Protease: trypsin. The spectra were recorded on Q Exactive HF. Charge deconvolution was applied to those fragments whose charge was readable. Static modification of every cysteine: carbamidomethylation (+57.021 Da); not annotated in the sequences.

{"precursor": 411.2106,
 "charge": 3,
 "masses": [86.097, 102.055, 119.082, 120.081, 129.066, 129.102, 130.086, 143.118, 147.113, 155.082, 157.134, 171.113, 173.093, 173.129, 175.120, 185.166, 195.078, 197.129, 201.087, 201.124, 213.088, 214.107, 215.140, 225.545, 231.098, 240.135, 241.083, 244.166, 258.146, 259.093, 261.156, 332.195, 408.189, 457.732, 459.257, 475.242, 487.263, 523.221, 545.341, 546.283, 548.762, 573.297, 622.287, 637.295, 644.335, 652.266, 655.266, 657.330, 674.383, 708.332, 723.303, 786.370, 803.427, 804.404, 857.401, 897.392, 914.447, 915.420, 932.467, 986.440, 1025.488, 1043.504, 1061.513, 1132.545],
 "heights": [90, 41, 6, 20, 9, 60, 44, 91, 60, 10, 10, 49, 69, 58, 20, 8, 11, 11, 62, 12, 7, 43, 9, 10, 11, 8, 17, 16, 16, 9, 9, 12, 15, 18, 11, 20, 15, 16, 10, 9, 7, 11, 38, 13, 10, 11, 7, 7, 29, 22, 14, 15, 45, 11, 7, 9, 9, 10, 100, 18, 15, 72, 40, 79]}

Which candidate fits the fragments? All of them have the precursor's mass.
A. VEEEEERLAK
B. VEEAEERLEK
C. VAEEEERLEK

Candidate C, VAEEEERLEK.

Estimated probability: 99%
Fragment assignments: L/I immonium (86.097), E immonium (102.055), y(1)-18 (129.102), y(1)-17 (130.086), a(2) (143.118), y(1) (147.113), b(2) (171.113), internal AE-28 (173.093), internal AE (201.087), internal EE-28 (231.098), internal EE-18 (241.083), y(2)-18 (258.146), internal EE (259.093), y(7)-18(2+) (457.732), y(4) (545.341), y(5) (674.383), y(6) (803.427), y(7) (932.467), y(8)-18 (1043.504), y(8) (1061.513), y(9) (1132.545)